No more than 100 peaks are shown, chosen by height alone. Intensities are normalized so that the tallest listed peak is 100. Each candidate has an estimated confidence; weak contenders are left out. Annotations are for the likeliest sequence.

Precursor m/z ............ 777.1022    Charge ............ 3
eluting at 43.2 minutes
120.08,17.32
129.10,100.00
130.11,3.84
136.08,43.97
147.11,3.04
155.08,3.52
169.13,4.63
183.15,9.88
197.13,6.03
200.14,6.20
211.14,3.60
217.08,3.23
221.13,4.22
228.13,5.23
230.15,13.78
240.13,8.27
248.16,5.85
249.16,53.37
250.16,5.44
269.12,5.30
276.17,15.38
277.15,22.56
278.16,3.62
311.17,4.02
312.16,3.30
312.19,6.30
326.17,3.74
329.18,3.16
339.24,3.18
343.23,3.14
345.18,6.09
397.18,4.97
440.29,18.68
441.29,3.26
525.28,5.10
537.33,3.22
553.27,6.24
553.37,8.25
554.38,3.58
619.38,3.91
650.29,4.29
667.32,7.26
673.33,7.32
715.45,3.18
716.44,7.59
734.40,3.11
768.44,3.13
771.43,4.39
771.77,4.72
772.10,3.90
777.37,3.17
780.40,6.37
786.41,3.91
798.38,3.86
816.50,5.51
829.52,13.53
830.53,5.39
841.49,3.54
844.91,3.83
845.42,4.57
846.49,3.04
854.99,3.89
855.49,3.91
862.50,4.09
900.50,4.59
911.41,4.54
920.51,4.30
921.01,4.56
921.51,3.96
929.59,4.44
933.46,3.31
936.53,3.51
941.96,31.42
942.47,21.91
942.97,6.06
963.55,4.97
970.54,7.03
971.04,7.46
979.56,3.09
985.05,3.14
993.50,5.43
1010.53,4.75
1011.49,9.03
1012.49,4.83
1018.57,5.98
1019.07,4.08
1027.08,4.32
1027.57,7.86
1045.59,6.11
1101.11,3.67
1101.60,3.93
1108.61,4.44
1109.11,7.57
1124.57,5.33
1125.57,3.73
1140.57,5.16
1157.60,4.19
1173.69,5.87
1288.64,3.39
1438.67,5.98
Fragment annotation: -
Proposed sequence: unidentified
Observed mass: 2328.285 Da

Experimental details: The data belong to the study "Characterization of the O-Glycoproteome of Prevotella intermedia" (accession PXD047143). Material from Prevotella intermedia ATCC 25611 = DSM 20706 was analysed. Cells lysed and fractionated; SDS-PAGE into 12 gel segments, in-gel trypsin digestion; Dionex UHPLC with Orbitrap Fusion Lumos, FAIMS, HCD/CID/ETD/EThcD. Sample details: strain: ATCC 25611. Proteolysis: trypsin. Instrument of acquisition: Orbitrap Fusion Lumos.